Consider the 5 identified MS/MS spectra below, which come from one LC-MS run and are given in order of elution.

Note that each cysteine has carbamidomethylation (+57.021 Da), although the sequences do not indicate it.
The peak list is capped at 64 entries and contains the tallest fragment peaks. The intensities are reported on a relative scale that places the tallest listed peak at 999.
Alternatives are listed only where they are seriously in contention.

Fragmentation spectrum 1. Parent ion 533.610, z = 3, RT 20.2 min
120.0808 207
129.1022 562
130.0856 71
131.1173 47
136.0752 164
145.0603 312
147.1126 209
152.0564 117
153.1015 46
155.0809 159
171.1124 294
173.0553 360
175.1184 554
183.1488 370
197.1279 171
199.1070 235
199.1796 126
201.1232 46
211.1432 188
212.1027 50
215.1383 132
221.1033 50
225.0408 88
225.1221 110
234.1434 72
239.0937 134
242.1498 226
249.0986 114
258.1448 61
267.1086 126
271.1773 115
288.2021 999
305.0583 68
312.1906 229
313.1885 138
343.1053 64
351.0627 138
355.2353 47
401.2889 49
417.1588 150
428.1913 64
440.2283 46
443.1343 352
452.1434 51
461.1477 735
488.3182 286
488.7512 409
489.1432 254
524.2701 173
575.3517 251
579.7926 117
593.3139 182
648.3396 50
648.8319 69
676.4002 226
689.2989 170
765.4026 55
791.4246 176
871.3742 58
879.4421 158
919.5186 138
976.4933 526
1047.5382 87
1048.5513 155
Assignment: [Carbamyl]-ELQHEKDTSSLLR - 0.99
Theoretical neutral mass: 1597.8060 Da; Backbone bonds with an ion: 10 of 12; Residues the ladder does not order: L2-Q3, H4-E5
Assignments:
* 288.2021 = y2
* 175.1184 = y1
* 173.0553 = b1
* 145.0603 = a1
* 488.3182 = y4
* 575.3517 = y5
* 676.4002 = y6
* 593.3139 = y10^2
* 791.4246 = y7
* 919.5186 = y8
* 271.1773 = y2-17
* 648.8319 = y11-17^2
* 258.1448 = a2
* 648.3396 = y11-18^2
* 401.2889 = y3

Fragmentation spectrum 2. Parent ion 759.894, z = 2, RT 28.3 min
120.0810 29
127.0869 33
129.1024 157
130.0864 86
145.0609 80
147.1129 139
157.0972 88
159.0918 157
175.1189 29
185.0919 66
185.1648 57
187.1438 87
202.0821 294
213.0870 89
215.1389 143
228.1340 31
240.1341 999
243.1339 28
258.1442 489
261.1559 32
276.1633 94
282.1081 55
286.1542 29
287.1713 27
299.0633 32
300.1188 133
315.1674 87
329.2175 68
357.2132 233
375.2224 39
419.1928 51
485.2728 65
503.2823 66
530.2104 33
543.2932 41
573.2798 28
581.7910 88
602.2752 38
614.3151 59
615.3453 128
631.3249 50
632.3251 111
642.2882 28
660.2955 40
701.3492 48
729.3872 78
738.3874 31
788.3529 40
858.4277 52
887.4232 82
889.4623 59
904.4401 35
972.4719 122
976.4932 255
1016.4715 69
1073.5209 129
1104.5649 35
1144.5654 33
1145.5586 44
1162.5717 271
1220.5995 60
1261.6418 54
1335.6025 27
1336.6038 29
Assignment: [Carbamyl]-TLVWSEKEQVEK - 0.99
Theoretical neutral mass: 1517.7726 Da; Backbone bonds with an ion: 9 of 11; Residues the ladder does not order: E6-K7, V10-E11
Assignments:
* 240.1341 = b2-18
* 258.1442 = b2
* 1162.5717 = y9
* 976.4932 = y8
* 357.2132 = b3
* 159.0918 = imm(W)
* 129.1024 = y1-18
* 147.1129 = y1
* 632.3251 = y5
* 581.7910 = y9^2
* 130.0864 = y1-17
* 145.0609 = b1
* 329.2175 = a3
* 503.2823 = y4
* 485.2728 = y4-18
* 889.4623 = y7
* 614.3151 = y5-18
* 1261.6418 = y10
* 631.3249 = y10^2
* 543.2932 = b4
* 375.2224 = y3
* 1144.5654 = b9
* 228.1340 = internal-QV
* 286.1542 = internal-VW
* 573.2798 = y9-17^2

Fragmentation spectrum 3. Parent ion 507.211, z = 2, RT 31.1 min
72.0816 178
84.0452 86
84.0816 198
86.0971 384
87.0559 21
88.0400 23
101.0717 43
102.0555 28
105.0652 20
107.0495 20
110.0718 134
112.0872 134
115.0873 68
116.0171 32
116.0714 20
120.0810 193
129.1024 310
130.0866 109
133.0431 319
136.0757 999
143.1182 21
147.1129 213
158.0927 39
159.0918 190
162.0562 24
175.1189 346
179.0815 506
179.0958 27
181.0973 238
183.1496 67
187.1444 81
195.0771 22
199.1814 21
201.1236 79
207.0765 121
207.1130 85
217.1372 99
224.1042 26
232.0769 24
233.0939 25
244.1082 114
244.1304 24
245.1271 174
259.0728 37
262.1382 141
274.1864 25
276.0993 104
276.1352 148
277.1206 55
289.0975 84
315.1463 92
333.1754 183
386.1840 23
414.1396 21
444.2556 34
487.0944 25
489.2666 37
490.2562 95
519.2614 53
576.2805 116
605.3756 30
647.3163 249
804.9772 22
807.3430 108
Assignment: [Carbamyl]-YCAGWADK - 0.99
Theoretical neutral mass: 1012.4073 Da; Backbone bonds with an ion: 7 of 7; Residues the ladder does not order: none
Assignments:
* 136.0757 = imm(Y)
* 179.0815 = a1
* 133.0431 = imm(C(cam))
* 129.1024 = y1-18
* 647.3163 = y6
* 147.1129 = y1
* 84.0816 = imm(K-17)
* 159.0918 = imm(W)
* 333.1754 = y3
* 262.1382 = y2
* 207.0765 = b1
* 576.2805 = y5
* 130.0866 = y1-17
* 807.3430 = y7
* 315.1463 = internal-AGW
* 289.0975 = internal-CAG
* 519.2614 = y4
* 244.1304 = y2-18
* 88.0400 = imm(D)
* 386.1840 = internal-AGWA

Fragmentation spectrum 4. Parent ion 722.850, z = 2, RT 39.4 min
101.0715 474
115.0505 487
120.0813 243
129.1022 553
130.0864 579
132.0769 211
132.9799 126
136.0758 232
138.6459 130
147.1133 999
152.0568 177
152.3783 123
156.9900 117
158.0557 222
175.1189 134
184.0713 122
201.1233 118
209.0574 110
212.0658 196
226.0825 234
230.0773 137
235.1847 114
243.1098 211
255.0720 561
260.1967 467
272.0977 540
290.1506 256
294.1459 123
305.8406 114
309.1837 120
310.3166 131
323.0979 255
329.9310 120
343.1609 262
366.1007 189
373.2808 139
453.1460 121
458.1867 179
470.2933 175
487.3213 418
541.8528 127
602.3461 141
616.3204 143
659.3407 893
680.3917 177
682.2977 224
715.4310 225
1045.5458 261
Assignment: [Carbamyl]-NNQSQDLDNLIK - 0.90
Theoretical neutral mass: 1443.6954 Da; Backbone bonds with an ion: 9 of 11; Residues the ladder does not order: S4-D6
Assignments:
* 147.1133 = y1
* 130.0864 = y1-17
* 255.0720 = b2-17
* 129.1022 = y1-18
* 272.0977 = b2
* 101.0715 = imm(Q)
* 260.1967 = y2
* 487.3213 = y4
* 343.1609 = internal-LDN
* 1045.5458 = y9
* 715.4310 = y6
* 158.0557 = b1
* 458.1867 = internal-DLDN
* 470.2933 = y4-17
* 602.3461 = y5
* 373.2808 = y3

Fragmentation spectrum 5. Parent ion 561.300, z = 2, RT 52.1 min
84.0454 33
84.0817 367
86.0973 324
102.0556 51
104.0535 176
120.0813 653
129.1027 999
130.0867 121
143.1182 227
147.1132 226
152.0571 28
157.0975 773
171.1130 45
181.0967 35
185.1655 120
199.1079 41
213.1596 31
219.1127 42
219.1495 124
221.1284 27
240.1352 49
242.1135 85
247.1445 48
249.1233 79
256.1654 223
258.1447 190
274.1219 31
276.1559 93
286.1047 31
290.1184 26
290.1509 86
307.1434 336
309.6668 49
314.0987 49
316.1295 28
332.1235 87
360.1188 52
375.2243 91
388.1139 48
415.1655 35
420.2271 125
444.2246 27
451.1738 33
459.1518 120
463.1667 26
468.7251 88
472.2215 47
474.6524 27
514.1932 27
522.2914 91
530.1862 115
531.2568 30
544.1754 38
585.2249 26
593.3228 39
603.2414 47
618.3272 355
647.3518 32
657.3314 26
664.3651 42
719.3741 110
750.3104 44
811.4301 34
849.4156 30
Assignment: [Carbamyl]-IVFTPTICK - 0.90
Theoretical neutral mass: 1120.5951 Da; Backbone bonds with an ion: 7 of 8; Residues the ladder does not order: P5-T6
Assignments:
* 129.1027 = a1
* 157.0975 = b1
* 120.0813 = imm(F)
* 84.0817 = imm(K-17)
* 618.3272 = y5
* 307.1434 = y2
* 86.0973 = imm(L/I)
* 147.1132 = y1
* 256.1654 = b2
* 420.2271 = y3
* 219.1495 = internal-VF-28
* 130.0867 = y1-17
* 719.3741 = y6
* 249.1233 = internal-FT
* 309.6668 = y5^2
* 247.1445 = internal-VF
* 472.2215 = internal-PTIC
* 171.1130 = internal-TP-28
* 199.1079 = internal-TP
* 181.0967 = internal-TP-18
* 274.1219 = internal-IC
* 849.4156 = y7-17
* 221.1284 = internal-FT-28
* 290.1184 = y2-17

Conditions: Sample origin: Homo sapiens. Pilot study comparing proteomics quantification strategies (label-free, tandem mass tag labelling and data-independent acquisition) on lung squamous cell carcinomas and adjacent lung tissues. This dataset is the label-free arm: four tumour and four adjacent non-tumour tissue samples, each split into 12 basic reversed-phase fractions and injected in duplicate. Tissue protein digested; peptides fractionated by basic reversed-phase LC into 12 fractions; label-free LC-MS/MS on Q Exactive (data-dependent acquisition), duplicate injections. Sample conditions: material: lung tissue; clinical group: adjacent non-tumor lung; method: label-free LC-MS/MS, Q Exactive, basic reversed-phase fractionation; fraction: bRPLC fraction 04. The proteins had been digested by trypsin. Which fragmentation method? HCD.